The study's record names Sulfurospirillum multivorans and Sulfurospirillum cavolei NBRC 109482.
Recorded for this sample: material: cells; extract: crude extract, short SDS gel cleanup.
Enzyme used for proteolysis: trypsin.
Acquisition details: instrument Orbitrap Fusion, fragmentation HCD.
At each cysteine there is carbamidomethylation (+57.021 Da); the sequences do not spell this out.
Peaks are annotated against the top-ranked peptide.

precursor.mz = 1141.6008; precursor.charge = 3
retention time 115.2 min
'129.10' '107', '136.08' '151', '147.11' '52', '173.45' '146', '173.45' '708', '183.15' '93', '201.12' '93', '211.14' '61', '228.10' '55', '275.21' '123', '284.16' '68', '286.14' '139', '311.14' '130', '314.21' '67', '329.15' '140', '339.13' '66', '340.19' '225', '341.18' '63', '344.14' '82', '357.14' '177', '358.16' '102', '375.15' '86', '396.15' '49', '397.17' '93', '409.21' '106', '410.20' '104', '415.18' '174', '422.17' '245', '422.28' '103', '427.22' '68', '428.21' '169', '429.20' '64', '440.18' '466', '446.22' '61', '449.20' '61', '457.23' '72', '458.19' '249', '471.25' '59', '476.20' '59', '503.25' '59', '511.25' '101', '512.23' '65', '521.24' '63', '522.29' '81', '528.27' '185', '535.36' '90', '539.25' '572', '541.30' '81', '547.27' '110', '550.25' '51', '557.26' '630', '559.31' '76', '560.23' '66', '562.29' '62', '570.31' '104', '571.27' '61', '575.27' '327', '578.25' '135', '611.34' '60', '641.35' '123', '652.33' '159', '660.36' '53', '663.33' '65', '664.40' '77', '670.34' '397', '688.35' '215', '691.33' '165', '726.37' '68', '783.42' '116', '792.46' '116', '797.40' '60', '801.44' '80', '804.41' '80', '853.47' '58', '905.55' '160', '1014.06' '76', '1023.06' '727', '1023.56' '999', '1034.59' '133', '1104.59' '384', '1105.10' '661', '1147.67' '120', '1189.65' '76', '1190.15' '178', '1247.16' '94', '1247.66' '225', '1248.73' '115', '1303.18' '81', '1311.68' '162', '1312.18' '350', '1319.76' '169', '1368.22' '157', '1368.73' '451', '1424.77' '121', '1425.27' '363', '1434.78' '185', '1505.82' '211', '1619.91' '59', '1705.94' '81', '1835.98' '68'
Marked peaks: 129.10 is y1-H2O, 136.08 is immonium Y, 147.11 is y1, 275.21 is y2, 286.14 is DVA internal, 314.21 is TVI internal, 340.19 is PIE internal, 344.14 is EDV internal, 357.14 is b4-H2O, 358.16 is IED internal, 375.15 is b4, 415.18 is EDVA internal, 422.28 is y3, 427.22 is PIES internal, 449.20 is DVAY internal, 457.23 is IEDV internal, 458.19 is b5-H2O, 471.25 is IIED internal, 476.20 is b5, 503.25 is YPIE internal, 535.36 is y4, 547.27 is a6, 557.26 is b6-H2O, 575.27 is b6, 611.34 is PIESLA internal, 660.36 is a7, 664.40 is y5, 670.34 is b7-H2O, 688.35 is b7, 783.42 is b8-H2O, 792.46 is y6, 801.44 is b8, 853.47 is y15++, 905.55 is y7, 1014.06 is y18-H2O++, 1023.06 is y18++, 1023.56 is y18++ iso1, 1034.59 is y8, 1104.59 is y19++, 1105.10 is y19++ iso1, 1147.67 is y9, 1189.65 is y21++, 1190.15 is y21++ iso1, 1247.16 is y22++, 1247.66 is y22++ iso1, 1248.73 is y10, 1303.18 is y23-NH3++, 1311.68 is y23++, 1312.18 is y23++ iso1, 1319.76 is y11, 1368.22 is y24++, 1368.73 is y24++ iso1, 1424.77 is y25++, 1425.27 is y25++ iso1, 1434.78 is y12, 1505.82 is y13, 1705.94 is y15
Leading candidate: ESGTTVIIEDVAYPIESLADATLELQELFKK
ID confidence: 99%
Mods: none; Calculated monoisotopic mass: 3421.7756 Da; Precursor error: +1.5 ppm; Taxon: Sulfurospirillum multivorans; Neutral mass: 3421.781 Da